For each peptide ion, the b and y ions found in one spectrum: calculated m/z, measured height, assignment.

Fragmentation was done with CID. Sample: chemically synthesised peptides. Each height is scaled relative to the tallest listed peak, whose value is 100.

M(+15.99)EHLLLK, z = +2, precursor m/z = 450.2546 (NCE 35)
147.113 ... 20 y1
243.686 ... 2 y4(2+)
260.197 ... 29 y2
277.085 ... 13 b2
312.216 ... 27 y5(2+)
373.281 ... 31 y3
376.737 ... 2 y6(2+)
414.144 ... 18 b3
486.365 ... 28 y4
527.228 ... 22 b4
623.424 ... 91 y5
640.312 ... 49 b5
752.466 ... 13 y6
753.396 ... 100 b6

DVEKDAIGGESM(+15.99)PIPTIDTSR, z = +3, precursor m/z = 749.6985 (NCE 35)
363.199 ... 2 y3
395.209 ... 13 y7(2+)
478.226 ... 9 y4
500.277 ... 11 y9(2+)
573.795 ... 8 y10(2+)
591.310 ... 4 y5
617.311 ... 4 y11(2+)
624.774 ... 15 b12(2+)
658.304 ... 3 b6
673.301 ... 4 b13(2+)
681.832 ... 2 y12(2+)
692.357 ... 3 y6
710.343 ... 4 y13(2+)
729.843 ... 95 b14(2+)
738.854 ... 18 y14(2+)
771.388 ... 18 b7
789.410 ... 100 y7
795.396 ... 4 y15(2+)
828.410 ... 5 b8
885.431 ... 5 b9
999.547 ... 45 y9
1014.474 ... 8 b10
1016.996 ... 3 y19(2+)
1101.506 ... 4 b11
1248.541 ... 11 b12
1458.678 ... 6 b14

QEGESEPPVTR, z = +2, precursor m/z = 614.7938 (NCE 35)
258.108 ... 4 b2
276.167 ... 5 y2
444.173 ... 4 b4
472.288 ... 4 y4
486.243 ... 2 y9(2+)
531.205 ... 2 b5
550.765 ... 2 y10(2+)
569.341 ... 100 y5
660.247 ... 9 b6
698.383 ... 10 y6
785.415 ... 25 y7
914.458 ... 2 y8
953.421 ... 2 b9
971.479 ... 12 y9

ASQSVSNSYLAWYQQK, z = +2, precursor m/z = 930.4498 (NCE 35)
275.171 ... 2 y2
374.167 ... 3 b4
403.230 ... 13 y3
473.235 ... 7 b5
560.267 ... 3 b6
566.293 ... 96 y4
674.310 ... 6 b7
743.870 ... 3 y12(2+)
752.373 ... 100 y5
761.342 ... 9 b8
787.386 ... 2 y13(2+)
823.410 ... 73 y6
851.415 ... 12 y14(2+)
894.931 ... 3 y15(2+)
936.494 ... 12 y7
1037.490 ... 14 b10
1099.557 ... 22 y8
1108.527 ... 28 b11
1186.589 ... 21 y9
1294.606 ... 31 b12
1300.632 ... 18 y10
1387.664 ... 68 y11
1457.670 ... 14 b13
1486.733 ... 7 y12
1573.765 ... 8 y13
1585.728 ... 6 b14
1713.787 ... 4 b15

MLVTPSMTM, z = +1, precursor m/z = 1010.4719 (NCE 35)
382.146 ... 2 y3
445.248 ... 3 b4
542.301 ... 3 b5
566.231 ... 100 y5
629.333 ... 4 b6
667.279 ... 41 y6
760.373 ... 26 b7
766.347 ... 6 y7
861.421 ... 21 b8
879.431 ... 1 y8

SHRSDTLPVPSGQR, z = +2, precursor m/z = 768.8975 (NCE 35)
225.098 ... 3 b2
303.178 ... 2 y2
360.199 ... 3 y3
370.706 ... 5 y7(2+)
381.199 ... 9 b3
399.199 ... 2 b7(2+)
447.231 ... 2 y4
468.231 ... 6 b4
535.285 ... 1 y10(2+)
544.284 ... 31 y5
545.786 ... 10 b10(2+)
578.801 ... 1 y11(2+)
583.258 ... 100 b5
643.352 ... 2 y6
656.852 ... 16 y12(2+)
681.842 ... 3 b13(2+)
684.306 ... 6 b6
725.381 ... 12 y13(2+)
740.405 ... 44 y7
797.390 ... 13 b7
853.489 ... 12 y8
894.443 ... 3 b8
954.537 ... 97 y9
993.511 ... 37 b9
1069.564 ... 6 y10
1090.564 ... 1 b10
1156.596 ... 16 y11
1177.596 ... 2 b11
1234.617 ... 2 b12
1362.676 ... 7 b13